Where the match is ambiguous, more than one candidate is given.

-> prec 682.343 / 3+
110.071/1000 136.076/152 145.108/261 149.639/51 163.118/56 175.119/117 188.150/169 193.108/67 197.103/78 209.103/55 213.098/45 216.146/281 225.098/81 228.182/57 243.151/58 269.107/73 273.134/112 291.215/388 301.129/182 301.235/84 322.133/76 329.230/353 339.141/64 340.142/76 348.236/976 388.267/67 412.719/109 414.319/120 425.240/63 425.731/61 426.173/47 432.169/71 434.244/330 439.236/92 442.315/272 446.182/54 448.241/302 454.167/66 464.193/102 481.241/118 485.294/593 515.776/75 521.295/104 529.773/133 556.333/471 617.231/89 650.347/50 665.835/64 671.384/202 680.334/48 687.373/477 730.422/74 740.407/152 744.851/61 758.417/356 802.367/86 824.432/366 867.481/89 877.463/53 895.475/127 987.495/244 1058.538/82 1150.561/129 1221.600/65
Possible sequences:
  [iTRAQ4plex]-ALLN[Deamidated]NSHYYHMAHGK[iTRAQ4plex] (leaning)
  [iTRAQ4plex]-ALLNN[Deamidated]SHYYHMAHGK[iTRAQ4plex] (doubtful)
The doubt is over which residue is modified.
Precursor neutral mass: 2044.007 Da
Peak identities under the best match: 110.071 immonium H, 136.076 immonium Y, 145.108 whole tag, 188.150 a1, 197.103 int(SH-CO), 209.103 int(AH), 216.146 b1, 225.098 int(SH), 243.151 y3^2, 269.107 int(HM), 273.134 int(HY-CO), 291.215 y1, 301.129 int(HY), 301.235 a2, 329.230 b2, 339.141 int(NSH), 340.142 int(HMA), 348.236 y2, 412.719 y6^2, 414.319 a3, 432.169 int(YHM), 439.236 b7-H2O^2, 442.315 b3, 448.241 b7^2, 454.167 int(N[Deamidated]NSH), 464.193 int(HYY), 485.294 y3, 529.773 b8^2, 556.333 y4, 671.384 b5, 687.373 y5, 730.422 a6, 740.407 b6-H2O, 744.851 y11^2, 758.417 b6, 802.367 y12^2, 824.432 y6, 867.481 a7, 877.463 b7-H2O, 895.475 b7, 987.495 y7, 1058.538 b8, 1150.561 y8, 1221.600 b9

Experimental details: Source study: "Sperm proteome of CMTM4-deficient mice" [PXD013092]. The specimen is from Mus musculus. The sample: material: sperm; itraq mix: Cmtm4 knockout and wild type. Protein cleavage by trypsin. The mass spectrometer was Q Exactive.